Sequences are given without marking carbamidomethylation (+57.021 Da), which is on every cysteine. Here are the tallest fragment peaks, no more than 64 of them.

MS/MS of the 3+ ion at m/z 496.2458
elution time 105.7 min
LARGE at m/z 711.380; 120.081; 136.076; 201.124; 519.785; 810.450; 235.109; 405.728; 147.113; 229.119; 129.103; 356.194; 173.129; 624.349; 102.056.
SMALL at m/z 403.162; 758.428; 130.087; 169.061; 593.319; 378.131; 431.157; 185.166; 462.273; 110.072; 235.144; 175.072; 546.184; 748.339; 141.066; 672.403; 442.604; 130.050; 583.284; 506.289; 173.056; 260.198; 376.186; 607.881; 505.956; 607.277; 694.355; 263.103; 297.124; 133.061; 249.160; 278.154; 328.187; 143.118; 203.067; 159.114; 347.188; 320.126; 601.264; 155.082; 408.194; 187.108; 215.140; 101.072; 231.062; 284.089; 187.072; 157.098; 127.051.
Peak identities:
147.113 → y_1
624.349 → y_5
711.380 → y_6
356.194 → y_6 2+
810.450 → y_7
405.728 → y_7 2+
462.273 → y_8 2+
519.785 → y_9 2+
593.319 → y_10 2+
187.072 → b_2
129.103 → y_1-H2O
130.087 → y_1-NH3
694.355 → y_6-NH3
347.188 → y_6-H2O 2+
169.061 → b_2-H2O
284.089 → b_3-H2O
431.157 → b_4-H2O
546.184 → b_5-H2O
102.056 → a_1
159.114 → VS-CO internal
173.056 → GN[Deamidated] internal
187.108 → VS internal
201.124 → DI-CO internal
229.119 → DI internal
235.109 → N[Deamidated]F-CO internal
263.103 → N[Deamidated]F internal
320.126 → GN[Deamidated]F internal
328.187 → DIV internal
376.186 → FDI internal
378.131 → N[Deamidated]FD internal
120.081 → imm. F
136.076 → imm. Y
Peptide matches:
1) EGN[Deamidated]FDIVSGTRYK	confident
Mods: deamidation on N3 | Chemical formula: C65H99N17O23 | Theoretical neutral mass: 1485.7100 Da | Precursor mass error: +3.8 ppm | Share of listed intensity explained: 74% | Protein match: Dolichol-phosphate mannosyltransferase subunit 1 (DPM1, O60762) | Species: Homo sapiens | Precursor neutral mass: 1485.716 Da

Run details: Taxon: Homo sapiens. Conditions of this sample: material: colorectal tissue, microdissected cells (FFPE); clinical group: adenoma. Cleaved with trypsin. Which fragmentation method? HCD.